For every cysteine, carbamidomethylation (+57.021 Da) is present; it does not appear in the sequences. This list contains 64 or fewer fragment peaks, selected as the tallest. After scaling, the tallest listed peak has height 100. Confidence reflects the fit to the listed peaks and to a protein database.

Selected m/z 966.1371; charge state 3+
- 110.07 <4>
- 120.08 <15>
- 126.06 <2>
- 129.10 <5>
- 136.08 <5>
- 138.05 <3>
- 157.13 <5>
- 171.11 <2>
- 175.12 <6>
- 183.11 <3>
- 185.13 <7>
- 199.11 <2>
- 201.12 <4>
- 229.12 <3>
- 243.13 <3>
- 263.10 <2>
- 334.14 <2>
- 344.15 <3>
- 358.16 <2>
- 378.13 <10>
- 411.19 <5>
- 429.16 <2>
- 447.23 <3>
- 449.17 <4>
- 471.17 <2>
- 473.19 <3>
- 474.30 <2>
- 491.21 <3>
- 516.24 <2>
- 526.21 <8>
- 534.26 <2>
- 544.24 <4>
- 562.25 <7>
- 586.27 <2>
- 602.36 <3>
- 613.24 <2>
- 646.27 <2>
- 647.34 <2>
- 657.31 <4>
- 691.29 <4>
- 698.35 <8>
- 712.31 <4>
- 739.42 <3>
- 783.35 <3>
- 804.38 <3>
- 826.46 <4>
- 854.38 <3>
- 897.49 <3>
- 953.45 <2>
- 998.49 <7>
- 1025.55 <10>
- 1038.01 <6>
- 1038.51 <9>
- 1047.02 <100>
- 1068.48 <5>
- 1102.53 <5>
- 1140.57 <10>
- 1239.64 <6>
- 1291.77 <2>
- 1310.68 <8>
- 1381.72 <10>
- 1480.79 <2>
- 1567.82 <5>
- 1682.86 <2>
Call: LAFDDLEPPTDDSVAAVDQASHQSLVR (99%)
Modifications: none
Observed mass: 2895.389 Da
Specificity: one end was not made by the enzyme
Order not shown by the fragments: L1-A2, F3-D4, L6-E7, T10-D11, S24-V26
Fragment ions:
y1 175.12
y4 474.30
y5 602.36
y6 739.42
y7 826.46
y8 897.49
y9 1025.55
y10 1140.57
y11 1239.64
y12 1310.68
y13 1381.72
y14 1480.79
y15 1567.82
y16 1682.86
y20^2 1047.02
b2 185.13
b4 447.23
b5 562.25
b7 804.38
b9 998.49
y20-18^2 1038.01
y20-17^2 1038.51
y21-18^2 1102.53
b5-18 544.24
a2 157.13
a5 534.26
int. VA 171.11
int. SL-18 183.11
int. PT 199.11
int. SL 201.12
int. DL 229.12
int. LE 243.13
int. FD 263.10
int. AFD 334.14
int. DDL 344.15
int. DLE 358.16
int. FDD 378.13
int. PPTD 411.19
int. PTDD 429.16
int. AFDD 449.17
int. DDLE 473.19
int. FDDL 491.21
int. PPTDD 526.21
int. PPTDDS 613.24
immonium H 110.07
immonium F 120.08

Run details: Sample: Homo sapiens. The peptides come from proteins digested with trypsin. Spectra were acquired on Orbitrap Exploris 480.